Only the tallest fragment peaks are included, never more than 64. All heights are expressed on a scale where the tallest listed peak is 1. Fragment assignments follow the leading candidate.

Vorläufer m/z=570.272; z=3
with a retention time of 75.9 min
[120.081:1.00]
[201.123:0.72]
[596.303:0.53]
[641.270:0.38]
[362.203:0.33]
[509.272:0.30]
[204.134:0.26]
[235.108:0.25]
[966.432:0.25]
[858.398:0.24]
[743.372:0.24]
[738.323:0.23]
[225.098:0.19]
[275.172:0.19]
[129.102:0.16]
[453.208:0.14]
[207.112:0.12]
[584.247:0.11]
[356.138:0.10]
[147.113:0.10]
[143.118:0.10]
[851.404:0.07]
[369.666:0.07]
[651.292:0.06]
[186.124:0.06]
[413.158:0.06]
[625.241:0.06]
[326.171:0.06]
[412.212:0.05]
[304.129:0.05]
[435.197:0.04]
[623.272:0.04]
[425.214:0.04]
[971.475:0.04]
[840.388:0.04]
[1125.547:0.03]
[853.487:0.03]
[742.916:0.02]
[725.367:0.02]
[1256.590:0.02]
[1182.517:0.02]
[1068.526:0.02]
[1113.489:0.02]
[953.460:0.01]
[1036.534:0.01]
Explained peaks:
147.11 y1 +K
204.13 y2 +G
275.17 y3 +A
362.20 y4 +S
509.27 y5 +F
596.30 y6 +S
743.37 y7 +F
858.40 y8 +D
971.48 y9 +L
1068.53 y10 +P
1125.55 y11 +G
1256.59 y12 +M
453.21 b4
584.25 b5 +M
641.27 b6 +G
738.32 b7 +P
369.67 b7(2+)
851.40 b8 +L
966.43 b9 +D
1113.49 b10 +F
129.10 y1-H2O
186.12 y2-H2O
725.37 y7-H2O
840.39 y8-H2O
953.46 y9-H2O
435.20 b4-H2O
1182.52 b11-H2O
201.12 a2
425.21 a4
207.11 int. FS-CO
225.10 int. SH
235.11 int. FS
326.17 int. PLD
356.14 int. SHM
413.16 int. SHMG
120.08 F immonium
What it could be:
#1 DISHMGPLDFSFSAGK	0.99
PTMs: none; Matched intensity: 94%; Bond coverage: 12 of 15; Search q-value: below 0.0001; Protein: Zinc finger and SCAN domain-containing protein 10 (Zscan10, Q3URR7); Location: 124-139; Observed mass: 1707.794 Da

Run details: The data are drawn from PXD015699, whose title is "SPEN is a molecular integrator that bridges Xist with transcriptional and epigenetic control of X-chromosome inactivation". The sample was obtained from Mus musculus. The enzyme used for digestion was trypsin. MS/MS on Q Exactive HF-X, fragmentation by HCD.